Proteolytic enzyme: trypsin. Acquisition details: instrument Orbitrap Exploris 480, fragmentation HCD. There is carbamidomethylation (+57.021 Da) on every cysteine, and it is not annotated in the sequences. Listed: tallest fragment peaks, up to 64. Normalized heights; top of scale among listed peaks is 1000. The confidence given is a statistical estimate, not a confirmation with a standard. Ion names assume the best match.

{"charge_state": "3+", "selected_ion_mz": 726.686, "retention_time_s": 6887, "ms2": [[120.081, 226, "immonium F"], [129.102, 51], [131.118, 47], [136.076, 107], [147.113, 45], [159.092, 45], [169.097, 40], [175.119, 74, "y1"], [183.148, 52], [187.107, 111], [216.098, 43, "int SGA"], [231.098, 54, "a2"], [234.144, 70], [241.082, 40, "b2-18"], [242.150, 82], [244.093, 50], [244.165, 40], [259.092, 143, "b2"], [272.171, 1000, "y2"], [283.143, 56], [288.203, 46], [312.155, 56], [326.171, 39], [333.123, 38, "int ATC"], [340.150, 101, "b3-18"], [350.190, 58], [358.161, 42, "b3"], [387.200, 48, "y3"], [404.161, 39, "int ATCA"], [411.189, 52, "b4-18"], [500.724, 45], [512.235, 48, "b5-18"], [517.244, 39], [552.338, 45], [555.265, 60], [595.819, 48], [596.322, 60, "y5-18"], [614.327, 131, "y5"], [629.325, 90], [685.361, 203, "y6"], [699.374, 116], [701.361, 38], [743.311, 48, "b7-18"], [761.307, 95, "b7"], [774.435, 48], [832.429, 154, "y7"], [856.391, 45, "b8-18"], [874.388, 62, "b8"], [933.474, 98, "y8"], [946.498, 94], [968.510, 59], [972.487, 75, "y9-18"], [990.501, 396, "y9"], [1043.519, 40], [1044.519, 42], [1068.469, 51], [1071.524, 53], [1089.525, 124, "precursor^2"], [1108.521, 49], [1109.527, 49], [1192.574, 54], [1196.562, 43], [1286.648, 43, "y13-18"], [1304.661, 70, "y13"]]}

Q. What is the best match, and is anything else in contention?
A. EEVATCAISGAVGTFANIDPR - 99%
Probable second peptide in the scan: PIDILM[Oxidation]PALSPTM[Oxidation]EEGTLSK (3+), giving 147.113 y1; 234.144 y2; 326.171 b3; 552.338 b5; 699.374 b6; 1108.521 y10